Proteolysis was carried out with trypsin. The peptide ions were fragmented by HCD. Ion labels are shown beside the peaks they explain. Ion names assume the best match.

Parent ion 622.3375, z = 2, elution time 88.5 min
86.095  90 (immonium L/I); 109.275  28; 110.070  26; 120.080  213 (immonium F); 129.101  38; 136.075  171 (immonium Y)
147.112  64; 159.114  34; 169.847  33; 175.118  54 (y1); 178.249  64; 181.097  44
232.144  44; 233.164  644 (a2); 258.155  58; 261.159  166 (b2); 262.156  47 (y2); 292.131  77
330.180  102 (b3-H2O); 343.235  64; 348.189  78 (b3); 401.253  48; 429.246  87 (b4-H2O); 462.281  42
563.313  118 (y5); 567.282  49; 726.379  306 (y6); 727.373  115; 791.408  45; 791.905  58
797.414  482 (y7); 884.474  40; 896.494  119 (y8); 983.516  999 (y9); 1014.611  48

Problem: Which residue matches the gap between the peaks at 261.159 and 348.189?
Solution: The interval measures 87.030 and matches serine (S), residue mass 87.032.

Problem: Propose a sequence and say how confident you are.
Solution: FISVAYTLSSR
Confidence in the match: secure, 99%

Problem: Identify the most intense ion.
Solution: m/z 983.516 is due to y9, that is, the last 9 residues (SVAYTLSSR), charge 1+.